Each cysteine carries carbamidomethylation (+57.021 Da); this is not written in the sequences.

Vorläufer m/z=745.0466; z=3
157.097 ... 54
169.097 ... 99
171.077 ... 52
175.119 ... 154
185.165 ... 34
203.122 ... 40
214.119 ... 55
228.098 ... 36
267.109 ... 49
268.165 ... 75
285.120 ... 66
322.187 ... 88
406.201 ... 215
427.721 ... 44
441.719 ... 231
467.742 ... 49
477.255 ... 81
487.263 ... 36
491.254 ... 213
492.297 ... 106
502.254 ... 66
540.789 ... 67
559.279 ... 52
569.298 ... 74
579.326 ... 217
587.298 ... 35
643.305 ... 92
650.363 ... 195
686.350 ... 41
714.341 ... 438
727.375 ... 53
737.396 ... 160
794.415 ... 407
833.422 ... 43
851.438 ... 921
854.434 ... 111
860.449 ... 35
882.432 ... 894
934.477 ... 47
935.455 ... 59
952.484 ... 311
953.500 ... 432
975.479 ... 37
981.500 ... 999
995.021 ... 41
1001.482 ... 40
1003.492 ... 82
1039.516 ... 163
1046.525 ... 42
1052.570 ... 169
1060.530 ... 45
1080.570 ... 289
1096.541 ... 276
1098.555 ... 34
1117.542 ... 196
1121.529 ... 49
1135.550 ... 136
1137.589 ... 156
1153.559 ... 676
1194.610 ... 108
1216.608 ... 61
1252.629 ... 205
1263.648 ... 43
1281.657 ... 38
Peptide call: IRDEEAPAVVGGSTGGSASGLFR
Match confidence: 0.99
PTMs: none; Formula: C94H153N29O34; Theoretical neutral mass: 2232.1135 Da; Error: +2.0 ppm; Intensity explained: 87%; Bonds covered: 18 of 22; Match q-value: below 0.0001; Organism: Frankia alni; Measured neutral mass: 2232.118 Da
Marked peaks: b9 at 981.50, y9 at 851.44, b8 at 882.43, y13 at 1153.56, b6 at 714.34, a9 at 953.50, y8 at 794.42, y10 at 952.48, b10 at 1080.57, y12 at 1096.54, b8²⁺ at 441.72, y5 at 579.33, b7²⁺ at 406.20, b9²⁺ at 491.25, y14 at 1252.63, y6 at 650.36, a10 at 1052.57, y11 at 1039.52, y7 at 737.40, b11 at 1137.59, y1 at 175.12, y13-H2O at 1135.55, a8 at 854.43, b12 at 1194.61, y4 at 492.30, int AP at 169.10, b5 at 643.31, y2 at 322.19, int PAV at 268.17, b11²⁺ at 569.30, b10²⁺ at 540.79, y10-NH3 at 935.46, int VGG at 214.12, int VG at 157.10, y10-H2O²⁺ at 467.74, y10-H2O at 934.48, y22²⁺ at 1060.53, y9-H2O at 833.42, a6 at 686.35

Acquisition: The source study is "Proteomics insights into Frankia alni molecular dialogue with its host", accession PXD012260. The sample analysed here came from Frankia alni ACN14a. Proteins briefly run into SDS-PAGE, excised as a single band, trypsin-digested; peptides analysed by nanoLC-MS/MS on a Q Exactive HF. Sample conditions: strain: ACN14a. Digestion: trypsin.